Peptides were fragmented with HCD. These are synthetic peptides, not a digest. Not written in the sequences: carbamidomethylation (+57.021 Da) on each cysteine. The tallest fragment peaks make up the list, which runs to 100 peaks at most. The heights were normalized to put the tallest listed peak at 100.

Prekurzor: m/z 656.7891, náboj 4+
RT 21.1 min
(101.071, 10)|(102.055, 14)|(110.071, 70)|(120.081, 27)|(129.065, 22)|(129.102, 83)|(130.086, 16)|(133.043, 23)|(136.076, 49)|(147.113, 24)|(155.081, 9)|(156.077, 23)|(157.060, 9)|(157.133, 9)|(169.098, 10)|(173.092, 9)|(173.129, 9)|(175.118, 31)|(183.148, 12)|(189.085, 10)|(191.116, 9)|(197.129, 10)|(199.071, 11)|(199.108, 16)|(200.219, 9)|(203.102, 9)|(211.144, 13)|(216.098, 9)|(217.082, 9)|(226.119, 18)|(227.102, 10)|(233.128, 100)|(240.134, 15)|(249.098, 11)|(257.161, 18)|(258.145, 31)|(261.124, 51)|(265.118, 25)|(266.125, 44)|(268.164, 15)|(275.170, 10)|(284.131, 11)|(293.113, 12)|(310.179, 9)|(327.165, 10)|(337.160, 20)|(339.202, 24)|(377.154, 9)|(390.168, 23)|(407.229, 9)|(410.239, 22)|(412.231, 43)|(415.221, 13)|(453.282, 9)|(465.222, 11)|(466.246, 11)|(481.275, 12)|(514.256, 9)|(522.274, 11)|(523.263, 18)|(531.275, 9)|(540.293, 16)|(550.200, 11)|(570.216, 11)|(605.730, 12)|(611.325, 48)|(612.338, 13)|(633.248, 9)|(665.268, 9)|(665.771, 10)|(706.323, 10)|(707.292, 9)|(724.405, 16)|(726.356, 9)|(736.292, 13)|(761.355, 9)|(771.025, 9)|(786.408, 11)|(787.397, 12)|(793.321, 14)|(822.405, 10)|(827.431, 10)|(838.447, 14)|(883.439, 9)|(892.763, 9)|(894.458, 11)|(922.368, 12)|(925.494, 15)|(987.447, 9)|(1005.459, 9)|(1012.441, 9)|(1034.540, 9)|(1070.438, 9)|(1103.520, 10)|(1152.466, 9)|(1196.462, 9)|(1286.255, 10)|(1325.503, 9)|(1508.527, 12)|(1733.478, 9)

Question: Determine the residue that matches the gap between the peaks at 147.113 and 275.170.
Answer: The gap equals 128.057 and corresponds to glutamine (Q), which has a residue mass of 128.059.

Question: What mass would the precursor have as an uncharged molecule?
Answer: (m/z − 1.00728) × 4 = 2623.127 Da.

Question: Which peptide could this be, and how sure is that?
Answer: PYECSECGRAFNNNSNLAQHQK - 0.99

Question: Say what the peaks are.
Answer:
233.128,a2
129.102,y1-H2O
110.071,immonium H
261.124,b2
136.076,immonium Y
611.325,y5
412.231,y3
258.145,y2-NH3
120.081,immonium F
147.113,y1
390.168,b3
133.043,immonium C(cam)
337.160,internal AQH
523.263,y4-NH3
257.161,y2-H2O
130.086,y1-NH3
724.405,y6
540.293,y4
925.494,y8
102.055,immonium E
793.321,b13++
838.447,y7
736.292,b12++
605.730,b10++
570.216,b9++
465.222,internal AQHQ
550.200,b4
101.071,immonium Q
275.170,y2